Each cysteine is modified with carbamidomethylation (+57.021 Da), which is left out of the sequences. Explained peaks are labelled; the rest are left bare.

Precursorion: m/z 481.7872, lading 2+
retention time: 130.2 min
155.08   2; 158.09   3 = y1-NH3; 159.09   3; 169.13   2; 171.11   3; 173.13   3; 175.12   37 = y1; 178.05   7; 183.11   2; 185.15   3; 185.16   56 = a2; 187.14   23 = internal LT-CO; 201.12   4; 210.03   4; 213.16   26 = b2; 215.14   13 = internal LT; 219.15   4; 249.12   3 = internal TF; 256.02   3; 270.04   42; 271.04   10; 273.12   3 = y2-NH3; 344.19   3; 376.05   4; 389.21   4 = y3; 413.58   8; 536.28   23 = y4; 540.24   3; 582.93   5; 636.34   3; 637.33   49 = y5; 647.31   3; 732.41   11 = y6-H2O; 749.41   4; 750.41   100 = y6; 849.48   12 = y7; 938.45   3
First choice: LVLTFVDR (very strong)
Modifications: none; Chemical formula: C45H75N11O12; Calculated mass: 961.5597 Da; Mass error: +0.2 ppm; Explained intensity: 74%; Cleavages seen: 6 of 7; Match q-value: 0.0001; Precursor neutral mass: 961.560 Da

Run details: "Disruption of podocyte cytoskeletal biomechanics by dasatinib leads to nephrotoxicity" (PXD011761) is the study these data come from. Sample: Mus musculus. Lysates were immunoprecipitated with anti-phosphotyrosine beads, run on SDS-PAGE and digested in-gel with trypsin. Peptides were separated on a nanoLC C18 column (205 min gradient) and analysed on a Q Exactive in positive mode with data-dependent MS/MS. Sample conditions: strain: conditionally immortalized mouse podocyte line; material: differentiated podocytes (cultured cells); treatment: dasatinib; dose: 2 µM; time: 1 h treatment; extract: phosphotyrosine immunoprecipitation, in-gel trypsin digest. Enzymatic digestion was performed using trypsin. Acquired on Q Exactive.